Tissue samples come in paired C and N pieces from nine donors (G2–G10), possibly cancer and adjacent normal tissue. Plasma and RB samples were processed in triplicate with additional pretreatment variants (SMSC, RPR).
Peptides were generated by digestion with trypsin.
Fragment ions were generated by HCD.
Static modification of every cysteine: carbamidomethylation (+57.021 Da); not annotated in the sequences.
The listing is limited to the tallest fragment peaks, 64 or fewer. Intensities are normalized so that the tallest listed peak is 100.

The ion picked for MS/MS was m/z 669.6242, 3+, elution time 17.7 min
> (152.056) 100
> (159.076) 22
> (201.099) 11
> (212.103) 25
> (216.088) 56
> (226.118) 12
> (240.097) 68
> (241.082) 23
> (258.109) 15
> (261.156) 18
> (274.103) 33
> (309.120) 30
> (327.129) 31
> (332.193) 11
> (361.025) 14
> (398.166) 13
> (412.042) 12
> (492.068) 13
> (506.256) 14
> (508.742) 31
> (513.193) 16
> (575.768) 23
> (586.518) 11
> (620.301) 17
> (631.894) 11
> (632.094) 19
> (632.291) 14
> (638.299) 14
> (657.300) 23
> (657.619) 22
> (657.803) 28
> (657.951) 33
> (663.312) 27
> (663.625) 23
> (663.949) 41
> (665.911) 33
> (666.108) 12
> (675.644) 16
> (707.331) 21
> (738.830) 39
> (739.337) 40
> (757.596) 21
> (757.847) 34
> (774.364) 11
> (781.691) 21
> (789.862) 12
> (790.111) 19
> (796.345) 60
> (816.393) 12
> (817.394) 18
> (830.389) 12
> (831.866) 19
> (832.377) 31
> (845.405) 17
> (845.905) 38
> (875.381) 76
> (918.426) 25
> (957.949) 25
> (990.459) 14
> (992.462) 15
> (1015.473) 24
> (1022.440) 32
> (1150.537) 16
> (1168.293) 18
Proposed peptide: EQSADYYKGEESNSSANK
Est. probability: 99%
Mods: none
Molecular formula: C82H123N23O36
Calculated monoisotopic mass: 2005.8501 Da
Error: +0.3 ppm
Share of listed intensity explained: 44%
Backbone bonds with an ion: 12 of 17
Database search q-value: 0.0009
Observed mass: 2005.851 Da
Cleavage: one end was not made by the enzyme
Residues the ladder does not order: E1-Q2, G9-E11, N17-K18
Interpreted peaks: 240.097 b2-H2O, 241.082 b2-NH3, 258.109 b2, 261.156 y2, 274.103 SAD internal, 327.129 b3-H2O, 332.193 y3, 398.166 b4-H2O, 506.256 y5, 513.193 b5-H2O, 575.768 y11^2, 620.301 y6, 657.300 y12^2, 657.803 y12^2 iso1, 663.625 precursor-H2O^3, 663.949 precursor-NH3^3, 707.331 y7, 738.830 y13^2, 739.337 y13^2 iso1, 796.345 y14^2, 831.866 y15^2, 875.381 y16^2, 1022.440 y10, 1150.537 y11